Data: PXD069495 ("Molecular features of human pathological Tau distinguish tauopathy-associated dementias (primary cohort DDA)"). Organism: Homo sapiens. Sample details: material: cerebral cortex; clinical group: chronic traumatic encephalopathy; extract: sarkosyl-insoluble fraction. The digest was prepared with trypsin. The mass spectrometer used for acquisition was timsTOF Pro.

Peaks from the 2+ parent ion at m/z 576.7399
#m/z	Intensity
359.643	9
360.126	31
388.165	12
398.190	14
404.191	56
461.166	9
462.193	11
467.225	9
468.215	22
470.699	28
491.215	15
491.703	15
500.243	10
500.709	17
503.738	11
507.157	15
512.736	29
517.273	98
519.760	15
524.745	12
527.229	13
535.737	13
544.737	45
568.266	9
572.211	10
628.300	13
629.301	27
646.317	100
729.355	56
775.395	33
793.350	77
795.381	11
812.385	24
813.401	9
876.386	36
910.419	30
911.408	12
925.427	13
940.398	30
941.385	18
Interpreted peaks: 404.19 -> y3, 517.27 -> y4, 646.32 -> y5, 793.35 -> y6, 527.23 -> y8²⁺, 360.13 -> b3, 507.16 -> b4, 500.24 -> y4-NH3, 628.30 -> y5-H2O, 629.30 -> y5-NH3, 729.36 -> y6-CH4SO, 544.74 -> parent-CH4SO²⁺
ID: [+27.9949]-AEMM[+15.9949]ELNDR, 90%
Precursor mass error: +5.7 ppm | Backbone bonds with an ion: 5 of 8 | From protein: Glial fibrillary acidic protein (GFAP, P14136) | Protein positions: 71-79 | Taxon: Homo sapiens | Neutral mass: 1151.465 Da